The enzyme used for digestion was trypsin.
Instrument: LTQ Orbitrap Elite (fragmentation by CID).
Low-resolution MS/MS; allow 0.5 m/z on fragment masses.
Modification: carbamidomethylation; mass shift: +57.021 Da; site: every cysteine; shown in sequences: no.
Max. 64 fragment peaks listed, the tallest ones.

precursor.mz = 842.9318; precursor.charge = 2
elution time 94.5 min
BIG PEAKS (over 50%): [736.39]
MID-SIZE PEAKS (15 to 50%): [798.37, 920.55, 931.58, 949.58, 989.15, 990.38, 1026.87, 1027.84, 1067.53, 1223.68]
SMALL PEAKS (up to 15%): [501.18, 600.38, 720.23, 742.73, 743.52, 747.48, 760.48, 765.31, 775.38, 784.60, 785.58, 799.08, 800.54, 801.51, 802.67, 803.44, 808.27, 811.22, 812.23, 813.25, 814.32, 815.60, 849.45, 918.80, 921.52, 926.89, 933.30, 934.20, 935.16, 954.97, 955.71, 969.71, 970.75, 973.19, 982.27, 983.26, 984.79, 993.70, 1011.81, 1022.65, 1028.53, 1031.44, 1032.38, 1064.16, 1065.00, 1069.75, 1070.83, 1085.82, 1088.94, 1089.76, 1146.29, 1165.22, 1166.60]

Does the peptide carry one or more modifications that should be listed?
No, nothing to report.

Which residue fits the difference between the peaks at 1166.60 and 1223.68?
The two peaks differ by 57.08; this matches glycine (G), residue mass 57.02.

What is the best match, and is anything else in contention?
1. SFGGIGVFAIPEMGRF (confidence 99%)

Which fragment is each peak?
600.38 (b7-H2O), 736.39 (y6), 747.48 (b8-H2O), 849.45 (y7), 920.55 (y8), 931.58 (b10-H2O), 949.58 (b10), 1028.53 (b11-H2O), 1067.53 (y9), 1166.60 (y10), 1223.68 (y11)

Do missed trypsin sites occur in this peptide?
1 left uncut: after R15.

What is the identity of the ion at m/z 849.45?
The peak at m/z 849.45 is y7: the last 7 residues (IPEMGRF), charge 1+.